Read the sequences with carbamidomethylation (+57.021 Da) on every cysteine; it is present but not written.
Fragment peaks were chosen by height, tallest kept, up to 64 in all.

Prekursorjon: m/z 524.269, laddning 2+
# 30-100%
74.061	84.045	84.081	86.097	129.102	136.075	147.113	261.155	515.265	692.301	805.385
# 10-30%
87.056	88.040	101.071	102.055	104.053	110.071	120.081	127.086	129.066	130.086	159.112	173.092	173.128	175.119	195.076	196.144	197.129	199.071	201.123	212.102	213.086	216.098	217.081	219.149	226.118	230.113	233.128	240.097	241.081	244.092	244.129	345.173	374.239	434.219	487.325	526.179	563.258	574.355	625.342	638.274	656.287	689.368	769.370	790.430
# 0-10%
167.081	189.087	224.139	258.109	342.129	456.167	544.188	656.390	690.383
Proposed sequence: QETDSLLNK (99%)
Mods: none; Elemental formula: C43H74N12O18; Bond coverage: 6 of 8; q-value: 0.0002; From protein: Spermine synthase (Sms, P97355); Organism: Mus musculus; Order taken from the database: Q1-E2, T3-D4
Ion assignments:
- 86.10: immonium L/I
- 129.10: y1-H2O+
- 261.16: y2+
- 84.08: immonium K-NH3
- 147.11: y1+
- 84.05: immonium E-H2O
- 515.27: precursor-H2O++
- 74.06: immonium T
- 574.36: y5+
- 102.06: immonium E
- 374.24: y3+
- 130.09: y1-NH3+
- 790.43: y7+
- 241.08: b2-NH3+
- 656.29: b6-H2O+
- 87.06: immonium N
- 244.13: y2-NH3+
- 101.07: a1+
- 230.11: a2+
- 769.37: b7-H2O+
- 88.04: immonium D
- 487.33: y4+
- 240.10: b2-H2O+
- 258.11: b2+
- 456.17: b4-H2O+
- 342.13: b3-NH3+
- 544.19: b5-NH3+
Looks chimeric with: NELEEMQR/2 at m/z 524.74, with y1+ 175.12, b2+ 244.09, y3+ 434.22, y4+ 563.26, y5+ 692.30, y6+ 805.39

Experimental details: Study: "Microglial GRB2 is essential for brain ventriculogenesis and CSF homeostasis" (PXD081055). The sample comes from Mus musculus. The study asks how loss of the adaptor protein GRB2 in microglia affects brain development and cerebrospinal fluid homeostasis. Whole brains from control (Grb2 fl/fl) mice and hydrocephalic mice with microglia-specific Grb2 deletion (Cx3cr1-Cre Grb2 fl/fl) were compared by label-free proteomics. Conditions of this sample: material: whole brain; genotype: wild type (Grb2 fl/fl control). For digestion, trypsin was used. The measurements used Q Exactive Plus as the mass spectrometer and HCD for fragmentation.